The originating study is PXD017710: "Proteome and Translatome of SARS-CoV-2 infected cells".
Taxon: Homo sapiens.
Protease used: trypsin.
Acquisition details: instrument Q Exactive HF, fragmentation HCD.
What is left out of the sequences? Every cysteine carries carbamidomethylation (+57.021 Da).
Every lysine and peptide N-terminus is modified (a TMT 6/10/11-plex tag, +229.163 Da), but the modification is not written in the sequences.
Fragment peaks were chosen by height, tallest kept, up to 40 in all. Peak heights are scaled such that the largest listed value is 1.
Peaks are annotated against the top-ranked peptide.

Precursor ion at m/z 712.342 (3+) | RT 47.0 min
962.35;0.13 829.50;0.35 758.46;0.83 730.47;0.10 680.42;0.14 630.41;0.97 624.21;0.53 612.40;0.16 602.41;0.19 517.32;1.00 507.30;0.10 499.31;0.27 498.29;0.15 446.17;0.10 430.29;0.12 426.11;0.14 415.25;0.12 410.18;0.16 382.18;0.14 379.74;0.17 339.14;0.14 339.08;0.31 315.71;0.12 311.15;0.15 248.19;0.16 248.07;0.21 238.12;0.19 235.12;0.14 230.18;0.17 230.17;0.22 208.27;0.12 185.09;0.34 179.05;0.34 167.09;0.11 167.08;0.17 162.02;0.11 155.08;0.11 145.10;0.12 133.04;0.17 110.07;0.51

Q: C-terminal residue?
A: Cysteine (C)

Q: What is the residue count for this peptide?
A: The peptide has 19 residues.

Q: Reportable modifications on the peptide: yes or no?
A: No modification to report.

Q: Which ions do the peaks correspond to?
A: [(110.07, "Imm-H"), (133.04, "Imm-C(cam)"), (179.05, "y1"), (230.17, "whole tag"), (235.12, "internal HP"), (248.07, "internal SC"), (339.08, "y2"), (339.14, "internal GSGH"), (426.11, "y3"), (430.29, "b2"), (446.17, "internal PTSC"), (499.31, "b3-H2O"), (517.32, "b3"), (602.41, "a4"), (612.40, "b4-H2O"), (624.21, "y5"), (630.41, "b4"), (730.47, "a5"), (758.46, "b5"), (829.50, "b6"), (962.35, "y9")]

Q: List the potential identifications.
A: ISSIQATTAAGSGHPTSCC
Confidence in the match: 99%
Runners-up: none close

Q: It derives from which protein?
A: Transketolase (TKT, P29401), residues 24 to 42.

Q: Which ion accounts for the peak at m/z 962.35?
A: m/z: 962.35 | Ion: y9 | Description: the last 9 residues (GSGHPTSCC), charge 1+